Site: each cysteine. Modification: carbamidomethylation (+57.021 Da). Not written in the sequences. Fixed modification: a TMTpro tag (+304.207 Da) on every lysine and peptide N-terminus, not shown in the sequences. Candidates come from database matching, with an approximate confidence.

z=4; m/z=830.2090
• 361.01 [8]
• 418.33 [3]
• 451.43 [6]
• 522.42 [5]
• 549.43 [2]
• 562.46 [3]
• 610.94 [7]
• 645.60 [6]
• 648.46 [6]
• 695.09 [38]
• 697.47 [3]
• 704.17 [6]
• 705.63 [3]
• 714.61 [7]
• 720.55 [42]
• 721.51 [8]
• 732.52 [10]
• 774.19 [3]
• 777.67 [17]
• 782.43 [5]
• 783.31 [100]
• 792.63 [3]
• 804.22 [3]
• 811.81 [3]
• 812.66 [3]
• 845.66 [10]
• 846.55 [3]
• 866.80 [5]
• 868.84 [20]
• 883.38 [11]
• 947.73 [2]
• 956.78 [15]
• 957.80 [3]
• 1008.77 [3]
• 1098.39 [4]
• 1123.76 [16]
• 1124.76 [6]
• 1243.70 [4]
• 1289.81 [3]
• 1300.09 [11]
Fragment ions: y9^2+ (783.31) | y4 (720.55) | b11-H2O^2+ (695.09) | b14-H2O^2+ (868.84) | b12^2+ (777.67) | b8 (1123.76) | y12^2+ (956.78) | y11^2+ (883.38) | b19^2+ (1300.09) | y15^3+ (732.52) | y4 iso1 (721.51) | y4^2+ (361.01) | b11^2+ (704.17) | b3 (648.46) | y1 (451.43) | b8 iso1 (1124.76) | y15^2+ (1098.39) | b10-H2O (1289.81) | b5 (792.63) | b1 (418.33) | b7 (1008.77) | b4 (705.63) | y12-H2O^2+ (947.73)
Matches:
  IMVGSTDDPSVFSLPDSKLPGDK [confident, 99%]
Chemical formula: C129[13C]21H244N28[15N]6O46S; Error: +0.7 ppm; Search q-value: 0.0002; Protein: 5'-AMP-activated protein kinase subunit beta-2 (PRKAB2, O43741); Residues whose order the peaks leave open: M2-V3, T6-D7, P9-V11, S13-L14, P15-L19, P20-D22

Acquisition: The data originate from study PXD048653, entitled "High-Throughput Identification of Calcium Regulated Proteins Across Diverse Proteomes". Sample: Homo sapiens. Sample conditions: strain: HEK293T; material: cell lysate, soluble fraction after heating; treatment: thermal gradient 42-62 °C (PISA). Proteins were subjected to digestion with trypsin. Fragmentation: CID; instrument: Orbitrap Eclipse. Fragment masses are of low resolution, good to about 0.5 m/z.